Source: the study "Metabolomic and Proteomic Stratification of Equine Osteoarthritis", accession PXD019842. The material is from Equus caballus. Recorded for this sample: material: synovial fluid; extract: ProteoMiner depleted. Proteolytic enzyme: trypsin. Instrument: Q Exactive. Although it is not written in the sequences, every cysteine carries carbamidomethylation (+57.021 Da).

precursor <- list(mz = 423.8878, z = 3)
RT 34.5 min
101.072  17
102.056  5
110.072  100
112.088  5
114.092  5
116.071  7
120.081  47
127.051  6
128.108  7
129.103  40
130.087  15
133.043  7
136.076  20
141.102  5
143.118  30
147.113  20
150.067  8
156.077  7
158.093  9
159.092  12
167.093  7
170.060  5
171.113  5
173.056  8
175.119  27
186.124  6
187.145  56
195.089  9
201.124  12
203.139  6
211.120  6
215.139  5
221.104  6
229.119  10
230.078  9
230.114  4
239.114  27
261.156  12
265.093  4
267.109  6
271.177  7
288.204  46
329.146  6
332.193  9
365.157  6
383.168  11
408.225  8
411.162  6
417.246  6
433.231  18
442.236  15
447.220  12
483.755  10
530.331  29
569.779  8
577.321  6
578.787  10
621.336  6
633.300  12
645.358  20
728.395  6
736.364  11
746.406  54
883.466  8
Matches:
#1 IGDTHTDIELR	99%
Molecular formula: C53H88N16O20; Share of listed intensity explained: 53%; Bonds covered: 9 of 10; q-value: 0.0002; Protein match: Collagen alpha-1(XIV) chain (COL14A1, A0A9L0RD15); Organism: Equus caballus; Order not shown by the fragments: D3-T4
Ions assigned:
mz,ion
175.119,y1
288.204,y2
417.246,y3
530.331,y4
645.358,y5
746.406,y6
883.466,y7
442.236,y7 2+
578.787,y10 2+
171.113,b2
158.093,y1-NH3
271.177,y2-NH3
728.395,y6-H2O
433.231,y7-H2O 2+
483.755,y8-H2O 2+
569.779,y10-H2O 2+
143.118,a2
173.056,int. GD
201.124,int. DI-CO
211.120,int. TH-CO
221.104,int. TH-H2O
229.119,int. DI
239.114,int. TH
411.162,int. GDTH
102.056,immonium E
110.072,immonium H
112.088,immonium R-NH3